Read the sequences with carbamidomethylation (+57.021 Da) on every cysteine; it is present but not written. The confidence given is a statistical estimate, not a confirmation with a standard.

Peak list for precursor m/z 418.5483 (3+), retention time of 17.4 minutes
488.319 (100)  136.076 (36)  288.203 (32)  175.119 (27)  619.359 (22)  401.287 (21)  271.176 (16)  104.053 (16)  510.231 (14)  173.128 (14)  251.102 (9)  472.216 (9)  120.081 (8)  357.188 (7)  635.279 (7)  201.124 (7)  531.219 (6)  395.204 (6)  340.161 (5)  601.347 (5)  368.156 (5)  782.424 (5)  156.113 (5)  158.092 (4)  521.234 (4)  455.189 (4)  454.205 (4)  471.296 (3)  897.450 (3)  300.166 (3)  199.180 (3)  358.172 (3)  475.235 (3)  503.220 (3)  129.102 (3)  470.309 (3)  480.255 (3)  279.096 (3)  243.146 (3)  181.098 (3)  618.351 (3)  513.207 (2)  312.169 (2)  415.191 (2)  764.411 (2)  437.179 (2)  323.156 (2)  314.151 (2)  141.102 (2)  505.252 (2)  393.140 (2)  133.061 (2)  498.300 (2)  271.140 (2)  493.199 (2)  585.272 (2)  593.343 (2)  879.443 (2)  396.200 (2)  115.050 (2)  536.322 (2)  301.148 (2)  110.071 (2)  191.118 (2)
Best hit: NK[GG]DYMSIIR
Match confidence: 0.99
Molecular formula: C53H88N16O17S
Theoretical neutral mass: 1252.6234 Da
Mass error: -0.3 ppm
Explained intensity: 77%
Bond coverage: 7 of 8
Protein: Bifunctional UDP-N-acetylglucosamine 2-epimerase/N-acetylmannosamine kinase (Gne, Q91WG8)
Annotation: 104.053 immonium M, 136.076 immonium Y, 158.092 y1-NH3, 173.128 internal SI-CO, 175.119 y1, 201.124 internal SI, 251.102 internal DY-CO, 271.176 y2-NH3, 279.096 internal DY, 288.203 y2, 340.161 b2-NH3, 357.188 b2, 358.172 internal K[GG]D, 401.287 y3, 454.205 b3-H2O, 455.189 b3-NH3, 470.309 y4-H2O, 471.296 y4-NH3, 472.216 b3, 488.319 y4, 521.234 internal K[GG]DY, 601.347 y5-H2O, 619.359 y5, 635.279 b4, 764.411 y6-H2O, 782.424 y6, 879.443 y7-H2O, 897.450 y7

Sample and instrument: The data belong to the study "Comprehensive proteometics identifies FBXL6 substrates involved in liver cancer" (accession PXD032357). Sample: Mus musculus. Conditions of this sample: material: liver tissue; health: tumour-adjacent tissue. Protease for the digest: trypsin. Spectra were recorded on Orbitrap Fusion using HCD fragmentation.